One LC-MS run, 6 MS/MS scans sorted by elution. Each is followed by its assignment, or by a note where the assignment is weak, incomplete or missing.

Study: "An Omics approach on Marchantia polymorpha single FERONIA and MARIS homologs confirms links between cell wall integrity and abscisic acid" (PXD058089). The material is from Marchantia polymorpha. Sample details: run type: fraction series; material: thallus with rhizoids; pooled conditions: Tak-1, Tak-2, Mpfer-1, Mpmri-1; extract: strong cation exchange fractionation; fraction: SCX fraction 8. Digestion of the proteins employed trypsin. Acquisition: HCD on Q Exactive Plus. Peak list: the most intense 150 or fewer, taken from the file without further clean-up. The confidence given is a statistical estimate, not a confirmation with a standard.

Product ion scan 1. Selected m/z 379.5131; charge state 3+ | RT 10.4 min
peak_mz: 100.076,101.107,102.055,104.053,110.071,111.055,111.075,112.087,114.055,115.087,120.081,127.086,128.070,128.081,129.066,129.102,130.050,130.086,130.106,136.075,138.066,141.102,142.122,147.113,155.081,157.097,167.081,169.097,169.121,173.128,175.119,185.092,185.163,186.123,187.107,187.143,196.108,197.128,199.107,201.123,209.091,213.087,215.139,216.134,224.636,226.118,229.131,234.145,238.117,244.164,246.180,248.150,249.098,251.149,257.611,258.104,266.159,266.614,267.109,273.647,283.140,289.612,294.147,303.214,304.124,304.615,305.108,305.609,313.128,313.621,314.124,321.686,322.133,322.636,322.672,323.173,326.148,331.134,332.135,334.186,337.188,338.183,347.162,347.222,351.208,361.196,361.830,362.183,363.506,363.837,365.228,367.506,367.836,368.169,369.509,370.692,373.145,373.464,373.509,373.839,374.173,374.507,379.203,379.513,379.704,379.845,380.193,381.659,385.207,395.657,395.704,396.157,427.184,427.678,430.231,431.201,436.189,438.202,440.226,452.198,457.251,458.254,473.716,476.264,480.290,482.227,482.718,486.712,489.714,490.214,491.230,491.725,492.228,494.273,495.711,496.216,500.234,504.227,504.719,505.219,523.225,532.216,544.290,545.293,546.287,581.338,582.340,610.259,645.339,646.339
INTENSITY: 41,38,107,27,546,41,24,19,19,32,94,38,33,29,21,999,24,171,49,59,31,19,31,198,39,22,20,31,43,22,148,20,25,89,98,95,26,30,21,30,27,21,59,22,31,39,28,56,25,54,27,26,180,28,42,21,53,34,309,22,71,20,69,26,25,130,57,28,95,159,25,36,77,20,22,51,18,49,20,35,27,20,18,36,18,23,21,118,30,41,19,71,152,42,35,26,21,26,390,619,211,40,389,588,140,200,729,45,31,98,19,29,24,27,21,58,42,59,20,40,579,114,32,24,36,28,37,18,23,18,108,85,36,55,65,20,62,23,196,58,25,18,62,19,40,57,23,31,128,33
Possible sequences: {"HKVEEELSK with a calcium ion in place of two protons (+37.947 Da) (unlocalised)": "90%"}
Annotated peaks:
129.102: y1-H2O
373.839: precursor-NH3³⁺
379.513: precursor³⁺
110.071: imm. H
373.509: precursor-H2O³⁺
374.173: precursor-NH3³⁺ 13C
379.845: precursor³⁺ 13C
147.113: y1
130.086: y1-NH3
491.230: y8-H2O²⁺
102.055: imm. E
395.657: b6²⁺
491.725: y8-NH3²⁺
322.133: b5-H2O²⁺
495.711: b8²⁺
500.234: y8²⁺
234.145: y2
266.159: b2
130.106: y1-H2O 13C
331.134: b5²⁺
436.189: y7²⁺
257.611: b4-H2O²⁺
374.507: precursor-NH3³⁺ 13C2
452.198: b7²⁺
101.107: imm. K
492.228: y8-NH3²⁺ 13C
347.222: y3
266.614: b4²⁺
396.157: b6²⁺ 13C
427.678: y7-NH3²⁺
248.150: b2-H2O
111.075: imm. H 13C
476.264: y4
427.184: y7-H2O²⁺
216.134: y2-H2O
258.104: b4-NH3²⁺
322.636: b5-H2O²⁺ 13C
496.216: b8²⁺ 13C
365.228: b3
532.216: b4
486.712: b8-H2O²⁺

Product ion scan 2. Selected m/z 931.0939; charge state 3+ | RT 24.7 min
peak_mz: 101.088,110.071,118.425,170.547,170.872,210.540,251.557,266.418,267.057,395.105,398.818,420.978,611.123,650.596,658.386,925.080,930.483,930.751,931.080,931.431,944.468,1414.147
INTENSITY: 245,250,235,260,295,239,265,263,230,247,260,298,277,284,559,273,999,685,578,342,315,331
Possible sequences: {"HEMVKDEATDSGTSGGGSVGNDPNTAKK via the M+2 peak": "60%", "something else": "40%"}
Annotated peaks:
658.386: y6
944.468: y9
110.071: imm. H

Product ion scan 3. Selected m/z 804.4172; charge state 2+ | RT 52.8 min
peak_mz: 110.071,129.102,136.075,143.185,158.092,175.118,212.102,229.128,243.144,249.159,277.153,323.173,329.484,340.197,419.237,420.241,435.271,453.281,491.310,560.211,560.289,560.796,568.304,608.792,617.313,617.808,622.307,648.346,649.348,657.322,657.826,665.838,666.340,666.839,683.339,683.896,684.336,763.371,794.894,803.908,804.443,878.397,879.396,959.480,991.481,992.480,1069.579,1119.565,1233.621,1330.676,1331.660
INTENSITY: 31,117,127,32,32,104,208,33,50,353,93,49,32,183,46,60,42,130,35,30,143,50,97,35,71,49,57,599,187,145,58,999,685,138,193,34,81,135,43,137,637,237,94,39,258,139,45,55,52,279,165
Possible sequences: {"YIPNKIDDPNYVR via the M+1 peak": "99%"}
Backbone bonds with an ion: 8 of 12
Order taken from the database: Y1-I2, P9-V12
Annotated peaks:
665.838: y11²⁺
666.340: y11²⁺ 13C
648.346: y5
249.159: a2
1330.676: y11
991.481: y8
878.397: y7
212.102: internal PN
649.348: y5 13C
340.197: internal PNK
657.322: y11-NH3²⁺
560.289: y9²⁺
992.480: y8 13C
666.839: y11²⁺ 13C2
803.908: precursor²⁺
763.371: y6
453.281: internal IPNK
136.075: imm. Y
175.118: y1
568.304: internal PNKID
879.396: y7 13C
277.153: b2
617.313: y10²⁺
657.826: y11-NH3²⁺ 13C
1233.621: y10
560.796: y9²⁺ 13C
243.144: internal NK
419.237: y3-H2O
959.480: b8
158.092: y1-NH3

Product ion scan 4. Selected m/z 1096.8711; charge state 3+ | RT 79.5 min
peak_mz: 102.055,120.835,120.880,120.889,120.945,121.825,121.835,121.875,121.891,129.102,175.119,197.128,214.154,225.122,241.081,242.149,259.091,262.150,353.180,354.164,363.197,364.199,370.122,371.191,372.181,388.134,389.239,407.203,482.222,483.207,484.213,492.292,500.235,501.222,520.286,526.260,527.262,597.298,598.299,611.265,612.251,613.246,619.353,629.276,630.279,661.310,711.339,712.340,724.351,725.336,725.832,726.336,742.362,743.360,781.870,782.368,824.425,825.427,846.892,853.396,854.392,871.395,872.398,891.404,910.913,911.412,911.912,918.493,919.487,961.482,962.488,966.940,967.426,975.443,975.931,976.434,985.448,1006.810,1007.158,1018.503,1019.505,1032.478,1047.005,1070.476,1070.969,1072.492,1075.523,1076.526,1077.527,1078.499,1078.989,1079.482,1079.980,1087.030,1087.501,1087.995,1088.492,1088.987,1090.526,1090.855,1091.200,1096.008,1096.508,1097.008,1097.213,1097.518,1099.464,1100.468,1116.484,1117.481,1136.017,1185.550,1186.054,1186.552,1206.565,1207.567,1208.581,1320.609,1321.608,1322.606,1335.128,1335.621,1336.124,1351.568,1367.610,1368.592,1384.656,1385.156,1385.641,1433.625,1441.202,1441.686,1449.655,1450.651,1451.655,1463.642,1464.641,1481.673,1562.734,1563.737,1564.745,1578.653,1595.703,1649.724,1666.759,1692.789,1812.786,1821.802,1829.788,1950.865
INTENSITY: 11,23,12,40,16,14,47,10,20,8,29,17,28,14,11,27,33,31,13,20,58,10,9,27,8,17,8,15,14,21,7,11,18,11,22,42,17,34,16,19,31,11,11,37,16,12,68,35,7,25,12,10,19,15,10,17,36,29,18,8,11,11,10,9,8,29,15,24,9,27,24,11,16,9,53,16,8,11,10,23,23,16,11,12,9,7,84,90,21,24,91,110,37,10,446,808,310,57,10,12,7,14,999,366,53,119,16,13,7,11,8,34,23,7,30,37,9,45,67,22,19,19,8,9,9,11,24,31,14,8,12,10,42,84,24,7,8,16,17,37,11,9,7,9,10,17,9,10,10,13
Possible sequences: {"APTHIVSTIC[Carbamidomethyl]DDRGEEPTYAGVPMSTIIEK via the M+1 peak": "60%", "something else": "40%"}
Annotated peaks:
1450.651: b13-NH3 13C
1449.655: b13-NH3
1185.550: b22²⁺
1385.156: y25²⁺ 13C
242.149: a3
725.336: b13-NH3²⁺
1384.656: y25²⁺
918.493: y8
1451.655: b13-NH3 13C2
1186.054: b22²⁺ 13C
520.286: b5
1335.621: y24²⁺ 13C
1335.128: y24²⁺
1562.734: b29-NH3²⁺
407.203: b4
1441.202: y26²⁺
1090.855: precursor-H2O³⁺ 13C
725.832: b13-NH3²⁺ 13C
619.353: b6
492.292: a5
1047.005: y19²⁺
102.055: imm. E
726.336: b13-NH3²⁺ 13C2
1090.526: precursor-H2O³⁺
891.404: b16²⁺
389.239: y3
1136.017: b21²⁺
1336.124: y24²⁺ 13C2
129.102: y1-H2O
1186.552: b22²⁺ 13C2

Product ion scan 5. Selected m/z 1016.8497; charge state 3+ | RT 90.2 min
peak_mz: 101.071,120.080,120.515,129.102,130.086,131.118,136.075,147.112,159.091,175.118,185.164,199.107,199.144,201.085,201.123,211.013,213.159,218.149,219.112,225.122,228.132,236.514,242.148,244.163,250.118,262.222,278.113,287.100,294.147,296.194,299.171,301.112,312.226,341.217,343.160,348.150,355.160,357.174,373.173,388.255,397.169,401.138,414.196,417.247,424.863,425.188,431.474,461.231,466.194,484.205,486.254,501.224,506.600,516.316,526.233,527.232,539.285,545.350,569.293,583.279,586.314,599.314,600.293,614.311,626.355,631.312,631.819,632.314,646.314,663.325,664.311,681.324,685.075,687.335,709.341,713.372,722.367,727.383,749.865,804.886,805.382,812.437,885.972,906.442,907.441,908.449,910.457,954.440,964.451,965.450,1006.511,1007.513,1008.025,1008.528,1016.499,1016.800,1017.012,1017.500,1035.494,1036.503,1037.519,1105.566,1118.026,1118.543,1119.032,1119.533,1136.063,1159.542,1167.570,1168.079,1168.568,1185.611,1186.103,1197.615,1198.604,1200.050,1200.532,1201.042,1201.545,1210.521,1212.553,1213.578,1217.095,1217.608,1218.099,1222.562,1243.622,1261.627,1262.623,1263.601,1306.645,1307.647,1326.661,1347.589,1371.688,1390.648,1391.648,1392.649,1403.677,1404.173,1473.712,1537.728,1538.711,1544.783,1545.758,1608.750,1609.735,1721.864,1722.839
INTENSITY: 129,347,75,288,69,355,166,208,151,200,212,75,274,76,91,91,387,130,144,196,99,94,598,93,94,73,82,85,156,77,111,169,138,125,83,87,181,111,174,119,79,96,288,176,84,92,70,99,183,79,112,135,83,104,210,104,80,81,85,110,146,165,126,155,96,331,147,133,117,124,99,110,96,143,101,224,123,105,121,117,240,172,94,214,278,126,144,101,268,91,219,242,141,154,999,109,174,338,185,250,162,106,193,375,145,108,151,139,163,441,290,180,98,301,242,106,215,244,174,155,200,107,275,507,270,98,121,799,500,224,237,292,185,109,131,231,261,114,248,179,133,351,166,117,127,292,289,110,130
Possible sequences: {"LQGDSIVVNGNDLLAFEPTVSHTITMM[Oxidation]K via the M+2 peak": "70%", "LQGDSIVVN[Deamidated]GNDLLAFEPTVSHTITMM[Oxidation]K via the M+1 peak": "15%", "LQGDSIVVNGNDLLAFEPTVSHTITM[Oxidation]MK via the M+2 peak": "10%"}
Annotated peaks, taking the likeliest candidate:
1261.627: y11
242.148: b2
1262.623: y11 13C
1168.079: y21²⁺ 13C
1537.728: y13
120.080: imm. F
631.312: y11²⁺
1197.615: y11-CH4SO
1307.647: b13-H2O
1608.750: y14
129.102: y1-H2O
414.196: b4
1217.095: y22²⁺
964.451: y8
1391.648: y12 13C
805.382: y14²⁺ 13C
1390.648: y12
713.372: b7
526.233: y4
147.112: y1
1212.553: b12
225.122: b2-NH3
1118.026: y20²⁺
1326.661: y12-CH4SO
812.437: b8
301.112: internal QGD
599.314: y11-CH4SO²⁺
1167.570: y21²⁺
294.147: y2
614.311: b6
631.819: y11²⁺ 13C
586.314: a6
687.335: y12-NH3²⁺
312.226: internal IVV
501.224: b5
101.071: imm. Q
722.367: y6-H2O
1243.622: y11-H2O
804.886: y14²⁺
1392.649: y12 13C2
299.171: b3
1721.864: y15
527.232: y4 13C
401.138: internal NGND
425.188: y3
965.450: y8 13C
348.150: internal AFE
343.160: internal NDL
484.205: b5-NH3
397.169: b4-NH3
130.086: y1-NH3

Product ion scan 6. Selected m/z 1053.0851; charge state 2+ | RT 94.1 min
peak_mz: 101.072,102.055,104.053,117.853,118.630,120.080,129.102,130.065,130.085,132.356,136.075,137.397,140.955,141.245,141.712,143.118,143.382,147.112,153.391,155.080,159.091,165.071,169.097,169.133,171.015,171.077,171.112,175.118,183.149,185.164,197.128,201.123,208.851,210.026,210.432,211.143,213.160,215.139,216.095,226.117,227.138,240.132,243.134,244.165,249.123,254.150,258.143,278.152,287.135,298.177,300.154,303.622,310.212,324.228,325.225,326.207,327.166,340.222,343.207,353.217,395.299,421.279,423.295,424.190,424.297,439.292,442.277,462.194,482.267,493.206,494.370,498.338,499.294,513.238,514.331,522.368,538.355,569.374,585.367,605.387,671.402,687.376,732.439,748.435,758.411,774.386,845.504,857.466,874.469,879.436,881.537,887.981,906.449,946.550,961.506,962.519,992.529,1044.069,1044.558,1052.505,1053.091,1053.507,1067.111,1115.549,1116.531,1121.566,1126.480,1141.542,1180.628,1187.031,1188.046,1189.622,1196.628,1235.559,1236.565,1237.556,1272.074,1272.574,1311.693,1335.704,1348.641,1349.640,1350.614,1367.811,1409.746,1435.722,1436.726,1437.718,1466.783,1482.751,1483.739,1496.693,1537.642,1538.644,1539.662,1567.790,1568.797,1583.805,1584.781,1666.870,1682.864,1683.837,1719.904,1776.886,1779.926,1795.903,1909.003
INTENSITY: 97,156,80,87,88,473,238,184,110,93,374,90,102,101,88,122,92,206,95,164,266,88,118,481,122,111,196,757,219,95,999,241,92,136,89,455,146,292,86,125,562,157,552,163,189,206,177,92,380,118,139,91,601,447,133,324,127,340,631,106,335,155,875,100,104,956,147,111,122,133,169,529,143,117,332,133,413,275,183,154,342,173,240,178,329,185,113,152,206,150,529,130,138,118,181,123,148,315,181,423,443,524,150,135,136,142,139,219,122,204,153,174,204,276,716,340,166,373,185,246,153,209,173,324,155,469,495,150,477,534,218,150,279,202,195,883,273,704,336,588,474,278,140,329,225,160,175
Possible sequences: {"VPIIVTGNDFSTLYAP[Oxidation]LIR": "30%", "something else": "70%"}
Annotated peaks:
197.128: b2
423.295: b4
175.118: y1
1583.805: y14
310.212: b3
1482.751: y13
169.133: a2
1682.864: y15
120.080: imm. F
324.228: internal PII
136.075: imm. Y
340.222: internal P[Oxidation]LI
395.299: a4
514.331: y4
1044.069: precursor-H2O²⁺
1311.693: y11
585.367: y5
748.435: y6
258.143: internal VTG
494.370: a5
240.132: internal VTG-H2O
522.368: b5
298.177: internal AP[Oxidation]L
424.297: b4 13C